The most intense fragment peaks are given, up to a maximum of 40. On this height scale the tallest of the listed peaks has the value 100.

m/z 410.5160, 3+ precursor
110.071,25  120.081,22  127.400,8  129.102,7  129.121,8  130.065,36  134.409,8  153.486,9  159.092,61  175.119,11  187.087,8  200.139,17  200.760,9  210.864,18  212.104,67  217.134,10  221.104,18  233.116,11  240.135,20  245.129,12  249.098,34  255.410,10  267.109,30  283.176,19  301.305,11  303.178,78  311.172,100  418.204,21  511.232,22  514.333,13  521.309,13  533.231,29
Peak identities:
ion	m/z
y1	175.119
y2	303.178
y3	418.204
y4	533.231
b2	267.109
b4	511.232
b2-18	249.098
internal-PF-28	217.134
internal-PF	245.129
imm. H	110.071
imm. F	120.081
imm. W	159.092
Rank 1: EHPFWDDQR (confidence 0.99)
Mods: none
Monoisotopic mass: 1228.5261 Da
Backbone bonds with an ion: 6 of 8
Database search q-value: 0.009
Residues whose order the peaks leave open: E1-H2, P3-F4

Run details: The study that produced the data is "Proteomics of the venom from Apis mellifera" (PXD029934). Sample species: Apis mellifera. Sample conditions: material: crude venom. Enzymatic digestion was performed using trypsin. For these measurements the instrument was Q Exactive HF-X.